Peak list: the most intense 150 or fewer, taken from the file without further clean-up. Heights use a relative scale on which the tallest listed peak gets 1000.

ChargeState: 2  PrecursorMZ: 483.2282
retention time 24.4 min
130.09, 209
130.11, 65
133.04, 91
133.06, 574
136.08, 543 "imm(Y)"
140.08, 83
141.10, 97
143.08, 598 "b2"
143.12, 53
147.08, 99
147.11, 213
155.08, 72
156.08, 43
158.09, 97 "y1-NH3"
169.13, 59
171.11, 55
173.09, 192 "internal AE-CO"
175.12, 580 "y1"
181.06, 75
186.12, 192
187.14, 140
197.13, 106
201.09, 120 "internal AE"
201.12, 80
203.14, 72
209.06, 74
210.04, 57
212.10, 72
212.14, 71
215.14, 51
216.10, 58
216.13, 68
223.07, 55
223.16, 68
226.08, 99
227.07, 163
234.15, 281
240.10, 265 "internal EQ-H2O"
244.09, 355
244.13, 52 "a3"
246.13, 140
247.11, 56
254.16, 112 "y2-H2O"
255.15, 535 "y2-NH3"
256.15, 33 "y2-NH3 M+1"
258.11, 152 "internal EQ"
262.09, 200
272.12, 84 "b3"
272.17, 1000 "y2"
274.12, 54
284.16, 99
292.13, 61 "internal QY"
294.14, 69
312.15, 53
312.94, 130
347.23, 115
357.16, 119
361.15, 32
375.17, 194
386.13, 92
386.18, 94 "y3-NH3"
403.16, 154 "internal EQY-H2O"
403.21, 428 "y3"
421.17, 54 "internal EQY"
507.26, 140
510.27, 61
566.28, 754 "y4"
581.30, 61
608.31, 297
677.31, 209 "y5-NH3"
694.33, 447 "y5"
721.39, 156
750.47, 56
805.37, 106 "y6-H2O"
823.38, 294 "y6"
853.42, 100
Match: AAEQYMPR
ID confidence: very strong
Modified residues: none
Calculated mass: 964.4437 Da
Precursor mass error: -1.9 ppm
Intensity explained: 53%
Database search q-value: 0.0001
Protein's organism: Equus caballus
Order not fixed by the main ion series: none
Looks chimeric with: DQITC[+57.0215]ISK, 2+, precursor 482.74. Ions: 147.11 (y1); 234.15 (y2); 244.09 (b2); 347.23 (y3); 507.26 (y4); 608.31 (y5); 721.39 (y6)

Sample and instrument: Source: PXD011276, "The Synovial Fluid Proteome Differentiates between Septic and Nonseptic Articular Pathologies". Origin (species): Equus caballus. Digest: trypsin. MS/MS acquired on Q Exactive.